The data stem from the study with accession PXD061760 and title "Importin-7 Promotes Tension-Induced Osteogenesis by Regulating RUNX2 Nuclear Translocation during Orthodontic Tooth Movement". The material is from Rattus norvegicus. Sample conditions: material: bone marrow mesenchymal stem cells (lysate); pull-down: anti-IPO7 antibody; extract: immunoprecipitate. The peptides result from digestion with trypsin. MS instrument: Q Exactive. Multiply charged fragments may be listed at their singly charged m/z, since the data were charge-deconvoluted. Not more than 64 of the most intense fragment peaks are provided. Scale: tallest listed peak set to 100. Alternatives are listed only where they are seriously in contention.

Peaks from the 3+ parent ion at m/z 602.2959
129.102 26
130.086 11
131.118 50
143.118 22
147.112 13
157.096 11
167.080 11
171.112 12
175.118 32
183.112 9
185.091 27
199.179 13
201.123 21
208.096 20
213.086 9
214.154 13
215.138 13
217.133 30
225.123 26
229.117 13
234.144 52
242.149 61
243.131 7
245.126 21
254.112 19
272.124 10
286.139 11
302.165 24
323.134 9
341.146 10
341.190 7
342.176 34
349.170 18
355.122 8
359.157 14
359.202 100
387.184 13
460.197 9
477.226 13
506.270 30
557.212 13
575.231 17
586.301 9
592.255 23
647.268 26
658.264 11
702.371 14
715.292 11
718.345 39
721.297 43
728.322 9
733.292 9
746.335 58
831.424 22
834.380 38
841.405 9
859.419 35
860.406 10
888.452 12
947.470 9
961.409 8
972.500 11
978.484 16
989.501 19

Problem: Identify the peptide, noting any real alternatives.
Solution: LQPSSSSETGLDPFPSR
Posterior probability: 99%

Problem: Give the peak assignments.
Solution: 359.202: y3+, 242.149: b2+, 718.345: y6+, 342.176: y3-NH3+, 175.118: y1+, 506.270: y4+, 225.123: b2-NH3+, 302.165: y5++, 831.424: y7+, 245.126: y2-NH3+, 254.112: int PSS-H2O, 989.501: y9+, 575.231: int PSSSSE, 359.157: int PSSS, 387.184: int TGLD, 214.154: a2+, 888.452: y8+, 286.139: int GLD, 272.124: int PSS, 586.301: y5-NH3+, 341.190: y3-H2O+

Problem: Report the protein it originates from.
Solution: Ataxin 2-like (Atxn2l, A0A0G2JYE0), residues 551 to 567; the same sequence is also encoded elsewhere (other genes: 1).

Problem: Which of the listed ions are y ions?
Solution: y1, y3, y4, y5, y6, y7, y8 and y9.